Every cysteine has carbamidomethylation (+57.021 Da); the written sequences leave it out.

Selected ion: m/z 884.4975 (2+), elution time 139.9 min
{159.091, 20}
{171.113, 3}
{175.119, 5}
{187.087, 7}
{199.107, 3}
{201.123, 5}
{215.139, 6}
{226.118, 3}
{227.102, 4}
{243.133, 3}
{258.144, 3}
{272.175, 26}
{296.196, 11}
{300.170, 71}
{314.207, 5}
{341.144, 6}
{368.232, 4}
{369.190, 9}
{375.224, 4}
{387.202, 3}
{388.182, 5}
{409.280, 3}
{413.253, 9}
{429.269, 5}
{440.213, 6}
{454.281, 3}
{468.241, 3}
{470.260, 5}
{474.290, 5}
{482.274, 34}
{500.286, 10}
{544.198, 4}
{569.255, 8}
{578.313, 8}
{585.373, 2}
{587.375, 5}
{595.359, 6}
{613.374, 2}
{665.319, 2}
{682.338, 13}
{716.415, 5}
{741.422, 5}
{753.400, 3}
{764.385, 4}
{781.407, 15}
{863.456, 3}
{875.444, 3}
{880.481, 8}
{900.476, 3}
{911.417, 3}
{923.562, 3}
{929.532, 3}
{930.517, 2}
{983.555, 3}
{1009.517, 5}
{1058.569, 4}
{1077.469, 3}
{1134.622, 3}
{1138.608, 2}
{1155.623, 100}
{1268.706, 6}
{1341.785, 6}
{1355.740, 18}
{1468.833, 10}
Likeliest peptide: LWISIPENVELVVEK
Probability correct: 99%
Modified residues: none | Formula: C83H134N18O24 | Calculated monoisotopic mass: 1766.9818 Da | Mass error: -0.8 ppm | Cleavages seen: 10 of 14 | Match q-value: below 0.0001 | Source protein: Uncharacterized protein aq_2164 (aq_2164, O67915) | Position in protein: 148-162 | Protein's organism: Aquifex aeolicus | Neutral mass: 1766.980 Da | Order not fixed by the main ion series: L1-W2, N8-V9, V13-K15
Peaks accounted for: {"W immonium": 159.091, "internal PE-CO": 199.107, "internal IS": 201.123, "internal EL-CO": 215.139, "internal PE": 227.102, "internal EL": 243.133, "y2-H2O": 258.144, "a2": 272.175, "internal ISI-H2O": 296.196, "b2": 300.170, "internal ISI": 314.207, "internal PEN": 341.144, "internal WIS-H2O": 369.190, "y3": 375.224, "internal WIS": 387.202, "b3": 413.253, "internal PENV": 440.213, "y4": 474.290, "b4-H2O": 482.274, "b4": 500.286, "internal PENVE": 569.255, "y10^2": 578.313, "a5": 585.373, "y5": 587.375, "b5-H2O": 595.359, "b5": 613.374, "internal PENVEL": 682.338, "y6": 716.415, "y8": 929.532, "y9": 1058.569, "y10-NH3": 1138.608, "y10": 1155.623, "y11": 1268.706, "y12": 1355.740, "y13": 1468.833}

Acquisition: Sample source (organism): Aquifex aeolicus. Recorded for this sample: strain: VF5; material: cells; medium: SME mineral medium with thiosulfate under H2/CO2; time: late exponential phase; extract: total protein extract (5% SDS), S-Trap digestion. enzyme=trypsin. Setup: Q Exactive, HCD.